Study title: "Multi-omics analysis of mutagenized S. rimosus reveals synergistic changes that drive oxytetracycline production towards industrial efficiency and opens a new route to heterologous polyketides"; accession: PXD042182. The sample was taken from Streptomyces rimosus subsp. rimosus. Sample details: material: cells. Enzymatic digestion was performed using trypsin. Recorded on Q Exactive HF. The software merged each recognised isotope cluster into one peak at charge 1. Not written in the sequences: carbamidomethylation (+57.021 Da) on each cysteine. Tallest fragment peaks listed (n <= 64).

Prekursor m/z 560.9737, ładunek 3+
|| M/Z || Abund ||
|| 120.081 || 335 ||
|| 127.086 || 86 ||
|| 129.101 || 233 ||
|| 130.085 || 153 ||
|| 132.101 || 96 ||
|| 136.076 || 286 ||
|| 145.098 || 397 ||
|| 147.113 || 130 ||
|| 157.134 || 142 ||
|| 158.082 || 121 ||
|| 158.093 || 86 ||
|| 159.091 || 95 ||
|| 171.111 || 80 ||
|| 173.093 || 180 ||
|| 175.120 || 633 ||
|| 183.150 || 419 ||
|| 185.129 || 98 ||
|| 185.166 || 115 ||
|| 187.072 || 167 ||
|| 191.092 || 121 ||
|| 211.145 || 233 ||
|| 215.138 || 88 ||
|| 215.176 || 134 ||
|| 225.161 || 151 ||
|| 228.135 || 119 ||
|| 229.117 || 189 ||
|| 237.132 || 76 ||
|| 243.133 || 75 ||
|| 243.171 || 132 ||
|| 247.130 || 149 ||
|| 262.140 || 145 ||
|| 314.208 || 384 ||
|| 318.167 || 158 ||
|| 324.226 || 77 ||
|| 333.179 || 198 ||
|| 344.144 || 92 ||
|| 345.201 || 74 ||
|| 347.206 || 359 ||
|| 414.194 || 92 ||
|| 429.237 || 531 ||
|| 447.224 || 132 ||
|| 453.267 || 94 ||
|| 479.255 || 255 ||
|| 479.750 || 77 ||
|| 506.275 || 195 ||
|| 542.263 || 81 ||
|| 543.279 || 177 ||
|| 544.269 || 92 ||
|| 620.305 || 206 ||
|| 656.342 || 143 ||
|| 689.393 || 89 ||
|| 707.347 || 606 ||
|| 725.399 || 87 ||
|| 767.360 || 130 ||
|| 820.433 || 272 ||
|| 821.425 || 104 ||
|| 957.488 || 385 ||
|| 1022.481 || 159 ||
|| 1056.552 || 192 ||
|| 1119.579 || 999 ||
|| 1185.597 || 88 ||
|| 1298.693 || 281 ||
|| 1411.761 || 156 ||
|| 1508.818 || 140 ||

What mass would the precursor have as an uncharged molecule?
First m/z − 1.00728, then × 3: 1679.899 Da.

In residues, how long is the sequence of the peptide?
15 residues.

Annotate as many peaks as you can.
immonium Y (136.076), a2 (145.098), y1-NH3 (158.093), b2 (173.093), y1 (175.120), int. PLI (324.226), y8^2+ (479.255), y4 (506.275), y5 (620.305), y6 (707.347), y7 (820.433), y8 (957.488), y9 (1056.552), y10 (1185.597), y11 (1298.693), y12 (1411.761), y13 (1508.818)

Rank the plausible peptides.
TAPLIEVHISNPYAR
ID confidence: 0.99

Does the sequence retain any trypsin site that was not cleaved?
Missed cleavages: none.

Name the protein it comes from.
3-dehydroquinate dehydratase (aroQ, A0ABY3ZAU9), residues 93 to 107.

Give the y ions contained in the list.
y1, y4, y5, y6, y7, y8, y9, y10, y11, y12 and y13.